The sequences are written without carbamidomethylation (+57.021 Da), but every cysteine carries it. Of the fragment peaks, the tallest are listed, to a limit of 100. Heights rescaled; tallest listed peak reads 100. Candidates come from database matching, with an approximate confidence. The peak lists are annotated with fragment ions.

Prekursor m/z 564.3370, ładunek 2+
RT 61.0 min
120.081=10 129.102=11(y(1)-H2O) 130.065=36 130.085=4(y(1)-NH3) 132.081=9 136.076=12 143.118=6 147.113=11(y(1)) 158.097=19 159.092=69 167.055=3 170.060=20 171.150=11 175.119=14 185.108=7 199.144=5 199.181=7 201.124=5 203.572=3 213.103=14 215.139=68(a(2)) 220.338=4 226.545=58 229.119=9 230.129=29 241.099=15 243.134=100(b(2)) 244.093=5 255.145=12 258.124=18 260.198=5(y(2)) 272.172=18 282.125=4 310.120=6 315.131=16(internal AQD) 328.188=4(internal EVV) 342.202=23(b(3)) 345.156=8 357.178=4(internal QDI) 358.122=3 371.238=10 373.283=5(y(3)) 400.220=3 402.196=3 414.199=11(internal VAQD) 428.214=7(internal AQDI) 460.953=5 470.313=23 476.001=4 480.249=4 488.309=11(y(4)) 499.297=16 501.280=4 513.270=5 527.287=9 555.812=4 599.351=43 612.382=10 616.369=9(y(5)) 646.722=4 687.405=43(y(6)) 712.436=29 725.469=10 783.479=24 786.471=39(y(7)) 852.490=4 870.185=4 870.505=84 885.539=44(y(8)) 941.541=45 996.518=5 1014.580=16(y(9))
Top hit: IEVVAQDILK, 99%
PTMs: none
Formula: C51H90N12O16
Mass error: -0.3 ppm
Matched intensity: 35%
Backbone bonds with an ion: 9 of 9
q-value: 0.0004
Probably mixed in: SSNLLIPNIR, charge 2, m/z 563.83; its peaks: y(1) 175.119, b(4) 402.196, y(4) 499.297, y(5) 612.382, y(6) 725.469

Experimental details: Sample source (organism): Fomitopsis pinicola. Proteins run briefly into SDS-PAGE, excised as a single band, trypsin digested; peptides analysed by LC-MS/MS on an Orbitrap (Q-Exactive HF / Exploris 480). The proteins were cleaved with trypsin. Acquisition was done on Orbitrap Exploris 480.